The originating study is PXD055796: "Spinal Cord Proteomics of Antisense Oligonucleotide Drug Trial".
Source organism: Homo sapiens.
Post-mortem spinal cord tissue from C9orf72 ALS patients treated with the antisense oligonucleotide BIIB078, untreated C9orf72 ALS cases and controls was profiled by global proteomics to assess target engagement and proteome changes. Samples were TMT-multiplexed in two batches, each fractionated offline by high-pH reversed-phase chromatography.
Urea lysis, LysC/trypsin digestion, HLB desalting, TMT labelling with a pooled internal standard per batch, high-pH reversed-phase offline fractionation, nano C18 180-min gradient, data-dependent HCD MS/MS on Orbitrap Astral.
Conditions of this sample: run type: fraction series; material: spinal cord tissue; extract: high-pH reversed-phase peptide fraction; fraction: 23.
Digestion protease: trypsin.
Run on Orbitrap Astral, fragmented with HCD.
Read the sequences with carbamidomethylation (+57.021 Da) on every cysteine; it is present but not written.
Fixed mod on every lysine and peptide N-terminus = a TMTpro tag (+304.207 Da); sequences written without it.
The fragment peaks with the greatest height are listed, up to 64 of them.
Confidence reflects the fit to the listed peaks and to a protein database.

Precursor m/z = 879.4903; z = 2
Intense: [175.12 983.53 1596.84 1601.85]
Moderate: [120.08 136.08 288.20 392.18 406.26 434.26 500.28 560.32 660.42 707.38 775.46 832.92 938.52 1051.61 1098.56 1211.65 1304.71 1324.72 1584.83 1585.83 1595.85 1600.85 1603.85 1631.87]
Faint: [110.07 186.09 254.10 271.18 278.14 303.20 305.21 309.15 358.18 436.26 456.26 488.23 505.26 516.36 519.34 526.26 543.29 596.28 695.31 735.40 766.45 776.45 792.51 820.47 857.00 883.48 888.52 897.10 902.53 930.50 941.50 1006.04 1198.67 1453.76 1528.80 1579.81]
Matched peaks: y(8) = 983.53, y(1) = 175.12, b(1) = 434.26, b(5) = 938.52, y(11) = 1324.72, b(4) = 775.46, Y immonium = 136.08, y(10) = 1211.65, y(9) = 1098.56, F immonium = 120.08, y(6) = 707.38, b(3) = 660.42, a(1) = 406.26, y(2) = 288.20, y(5) = 560.32, b(6) = 1051.61, int LDY = 392.18, b(10)-NH3 = 1453.76, y(2)-NH3 = 271.18, b(7) = 1198.67, y(5)-NH3 = 543.29, a(2) = 519.34, cleaved tag = 305.21, int GQ = 186.09, int ILDY = 505.26, y(7) = 820.47, y(4)-NH3 = 456.26
Sequences that fit:
1. EILDYIFSGQIR	99%
Modified residues: only the fixed ones
Calculated monoisotopic mass: 1756.9684 Da
Error: -1.4 ppm
Matched intensity: 58%
Species: Homo sapiens
Observed mass: 1756.966 Da
Order taken from the database: S8-Q10